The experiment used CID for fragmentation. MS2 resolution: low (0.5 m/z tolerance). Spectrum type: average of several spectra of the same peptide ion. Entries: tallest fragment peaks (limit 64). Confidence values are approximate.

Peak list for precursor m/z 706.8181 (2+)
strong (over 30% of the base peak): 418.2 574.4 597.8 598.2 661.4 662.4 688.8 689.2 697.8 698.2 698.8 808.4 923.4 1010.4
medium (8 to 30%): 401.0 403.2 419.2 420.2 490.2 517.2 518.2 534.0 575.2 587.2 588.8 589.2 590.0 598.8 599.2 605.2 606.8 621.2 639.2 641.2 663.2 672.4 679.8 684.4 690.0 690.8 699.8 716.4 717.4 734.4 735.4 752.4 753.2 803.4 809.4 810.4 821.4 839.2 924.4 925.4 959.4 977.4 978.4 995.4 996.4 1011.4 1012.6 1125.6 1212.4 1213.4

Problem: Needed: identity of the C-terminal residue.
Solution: Residue: arginine (R).

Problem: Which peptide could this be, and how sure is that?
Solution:
1) LSSDSDFSGVNER: 99%

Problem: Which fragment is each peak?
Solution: 403.2: b4; 418.2: y3; 419.2: y3 M+1; 490.2: b5; 517.2: y4; 574.4: y5; 587.2: b6-H2O; 605.2: b6; 606.8: y11++; 661.4: y6; 662.4: y6 M+1; 697.8: precursor-H2O++; 752.4: b7; 808.4: y7; 809.4: y7 M+1; 821.4: b8-H2O; 923.4: y8; 924.4: y8 M+1; 977.4: b10-H2O; 978.4: b10-H2O M+1; 995.4: b10; 996.4: b10 M+1; 1010.4: y9; 1011.4: y9 M+1; 1125.6: y10; 1212.4: y11

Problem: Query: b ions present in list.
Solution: b4, b5, b6, b7 and b10.

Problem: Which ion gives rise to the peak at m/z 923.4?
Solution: The signal at m/z 923.4 corresponds to y8, namely the last 8 residues (DFSGVNER), charge 1+.

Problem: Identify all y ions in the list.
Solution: y3, y4, y5, y6, y7, y8, y9, y10 and y11.